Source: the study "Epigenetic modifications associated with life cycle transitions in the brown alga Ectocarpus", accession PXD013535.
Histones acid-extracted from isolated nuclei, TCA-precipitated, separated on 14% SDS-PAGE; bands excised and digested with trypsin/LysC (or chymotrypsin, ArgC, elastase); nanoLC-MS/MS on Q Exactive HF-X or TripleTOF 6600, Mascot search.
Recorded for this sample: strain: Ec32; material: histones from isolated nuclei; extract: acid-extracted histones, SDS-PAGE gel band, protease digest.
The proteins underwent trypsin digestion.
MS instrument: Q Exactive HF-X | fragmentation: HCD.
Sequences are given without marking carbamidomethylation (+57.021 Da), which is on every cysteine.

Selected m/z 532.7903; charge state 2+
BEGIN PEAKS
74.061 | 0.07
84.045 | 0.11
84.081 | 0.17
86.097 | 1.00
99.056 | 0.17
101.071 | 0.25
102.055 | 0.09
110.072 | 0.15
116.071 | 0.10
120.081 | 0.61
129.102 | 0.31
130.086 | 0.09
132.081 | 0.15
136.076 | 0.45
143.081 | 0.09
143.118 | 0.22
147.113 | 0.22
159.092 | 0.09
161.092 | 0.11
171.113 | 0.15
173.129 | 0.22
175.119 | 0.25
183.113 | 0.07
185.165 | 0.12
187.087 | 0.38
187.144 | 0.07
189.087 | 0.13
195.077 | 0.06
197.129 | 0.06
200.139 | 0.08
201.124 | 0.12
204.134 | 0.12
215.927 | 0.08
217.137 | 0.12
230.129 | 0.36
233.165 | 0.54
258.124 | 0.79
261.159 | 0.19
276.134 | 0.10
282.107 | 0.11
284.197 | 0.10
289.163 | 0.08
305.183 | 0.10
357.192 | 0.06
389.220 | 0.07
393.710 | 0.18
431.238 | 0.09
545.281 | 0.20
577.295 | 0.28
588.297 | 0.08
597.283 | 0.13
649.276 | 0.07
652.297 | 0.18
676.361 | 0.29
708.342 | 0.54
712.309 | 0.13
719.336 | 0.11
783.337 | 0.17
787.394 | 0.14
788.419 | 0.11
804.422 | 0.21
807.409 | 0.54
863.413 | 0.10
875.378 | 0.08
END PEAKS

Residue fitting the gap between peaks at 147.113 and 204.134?
The gap equals 57.021 and corresponds to glycine (G), which has a residue mass of 57.021.

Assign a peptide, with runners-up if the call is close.
1) LFQVSNATGK, 99%

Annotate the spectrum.
147.11: y1 | 204.13: y2 | 305.18: y3 | 577.30: y6 | 676.36: y7 | 804.42: y8 | 261.16: b2 | 389.22: b3 | 129.10: y1-H2O | 130.09: y1-NH3 | 787.39: y8-NH3 | 393.71: y8-H2O^2 | 233.17: a2 | 74.06: imm(T) | 84.05: imm(Q-NH3) | 84.08: imm(K-NH3) | 86.10: imm(L/I) | 101.07: imm(Q) | 120.08: imm(F)

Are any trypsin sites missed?
None.

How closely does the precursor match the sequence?
That is an error of -0.2 ppm, since the calculated m/z is 532.7904.

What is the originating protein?
Villin villin (VIL1-1, D7FSI9), residues 549 to 558.